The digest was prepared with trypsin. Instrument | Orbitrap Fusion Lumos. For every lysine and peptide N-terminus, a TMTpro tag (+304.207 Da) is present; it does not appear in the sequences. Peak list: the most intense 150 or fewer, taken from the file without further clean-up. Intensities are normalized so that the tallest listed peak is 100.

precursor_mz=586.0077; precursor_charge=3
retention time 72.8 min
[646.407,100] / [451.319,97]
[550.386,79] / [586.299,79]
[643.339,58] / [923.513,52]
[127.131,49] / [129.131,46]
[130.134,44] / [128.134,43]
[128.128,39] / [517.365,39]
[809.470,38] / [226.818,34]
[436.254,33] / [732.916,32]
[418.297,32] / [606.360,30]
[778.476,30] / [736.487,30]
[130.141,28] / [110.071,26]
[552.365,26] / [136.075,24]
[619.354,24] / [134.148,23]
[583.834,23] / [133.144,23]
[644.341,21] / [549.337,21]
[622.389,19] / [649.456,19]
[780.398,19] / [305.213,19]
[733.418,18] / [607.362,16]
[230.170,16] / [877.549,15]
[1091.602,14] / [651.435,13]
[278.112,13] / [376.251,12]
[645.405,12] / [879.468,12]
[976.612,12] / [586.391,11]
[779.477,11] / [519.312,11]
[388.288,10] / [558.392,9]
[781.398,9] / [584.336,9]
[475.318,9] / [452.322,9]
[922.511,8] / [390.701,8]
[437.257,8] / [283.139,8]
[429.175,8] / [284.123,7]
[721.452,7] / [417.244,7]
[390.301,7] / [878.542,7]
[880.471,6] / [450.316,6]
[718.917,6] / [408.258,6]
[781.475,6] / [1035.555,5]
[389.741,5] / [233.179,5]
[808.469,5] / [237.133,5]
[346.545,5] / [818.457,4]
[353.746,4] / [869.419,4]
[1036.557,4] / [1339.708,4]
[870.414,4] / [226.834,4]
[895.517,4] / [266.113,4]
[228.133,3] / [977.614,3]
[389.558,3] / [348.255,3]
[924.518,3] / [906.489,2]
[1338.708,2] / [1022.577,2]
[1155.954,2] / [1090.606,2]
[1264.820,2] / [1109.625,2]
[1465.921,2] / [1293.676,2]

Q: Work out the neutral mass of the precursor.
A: 1755.001 Da, which is the difference m/z − 1.00728 multiplied by 3.

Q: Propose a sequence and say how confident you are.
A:
#1 IGFVGVVHPELER (confidence 99%)

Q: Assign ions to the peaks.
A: 110.071 (H immonium); 127.131 (tag reporter); 128.128 (tag reporter); 128.134 (tag reporter); 129.131 (tag reporter); 130.134 (tag reporter); 130.141 (tag reporter); 133.144 (tag reporter); 134.148 (tag reporter); 305.213 (cleaved tag); 390.301 (a1); 390.701 (y6^2); 417.244 (y3); 418.297 (b1); 475.318 (b2); 622.389 (b3); 643.339 (y5); 644.341 (y5 isotope); 721.452 (b4); 778.476 (b5); 779.477 (b5 isotope); 780.398 (y6); 781.398 (y6 isotope); 877.549 (b6); 879.468 (y7); 880.471 (y7 isotope); 976.612 (b7); 977.614 (b7 isotope); 1035.555 (y9); 1036.557 (y9 isotope); 1338.708 (y12)